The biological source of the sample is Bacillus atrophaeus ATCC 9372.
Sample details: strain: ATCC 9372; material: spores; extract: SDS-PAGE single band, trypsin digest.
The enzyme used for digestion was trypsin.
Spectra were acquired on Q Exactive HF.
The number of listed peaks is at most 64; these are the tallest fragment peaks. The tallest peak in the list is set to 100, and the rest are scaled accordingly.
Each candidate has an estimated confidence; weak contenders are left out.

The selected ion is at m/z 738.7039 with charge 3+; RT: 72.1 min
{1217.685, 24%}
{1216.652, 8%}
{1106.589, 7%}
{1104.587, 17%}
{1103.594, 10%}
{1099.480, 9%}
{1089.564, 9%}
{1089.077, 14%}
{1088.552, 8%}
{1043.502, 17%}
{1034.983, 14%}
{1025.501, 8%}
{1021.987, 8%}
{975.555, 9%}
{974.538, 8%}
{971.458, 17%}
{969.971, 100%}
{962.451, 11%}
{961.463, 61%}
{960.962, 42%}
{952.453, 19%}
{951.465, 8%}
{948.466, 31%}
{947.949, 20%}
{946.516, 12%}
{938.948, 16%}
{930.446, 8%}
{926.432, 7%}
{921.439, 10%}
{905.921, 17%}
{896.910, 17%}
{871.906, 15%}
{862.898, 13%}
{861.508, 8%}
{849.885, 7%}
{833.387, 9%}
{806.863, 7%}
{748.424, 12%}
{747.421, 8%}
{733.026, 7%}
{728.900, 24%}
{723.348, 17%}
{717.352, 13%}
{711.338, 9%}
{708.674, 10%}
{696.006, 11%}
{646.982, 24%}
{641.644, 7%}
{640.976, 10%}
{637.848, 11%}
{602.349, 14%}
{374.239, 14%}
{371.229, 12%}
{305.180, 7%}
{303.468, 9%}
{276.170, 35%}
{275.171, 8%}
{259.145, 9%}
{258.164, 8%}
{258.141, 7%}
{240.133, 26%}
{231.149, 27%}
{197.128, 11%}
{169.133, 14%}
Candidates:
1) KFPVLNTSIDDKTDEVVQK, carrying a calcium ion in place of two protons (+37.947 Da) at an undetermined site | high
Source protein: Dihydrolipoamide acetyltransferase component of pyruvate dehydrogenase complex (BATR1942_05070, A0ABM5LW19); Species: Bacillus atrophaeus
Annotated peaks: 169.133 (PV-CO internal), 197.128 (PV internal), 258.141 (y2-NH3), 259.145 (b2-NH3), 275.171 (y2), 276.170 (b2), 374.239 (y3), 602.349 (y5), 646.982 (y17^3), 696.006 (y18^3), 733.026 (parent-NH3^3), 871.906 (y15^2), 921.439 (y16^2), 946.516 (y8), 960.962 (y17-H2O^2), 961.463 (b17-H2O^2), 969.971 (y17^2), 1034.983 (y18-NH3^2), 1043.502 (y18^2)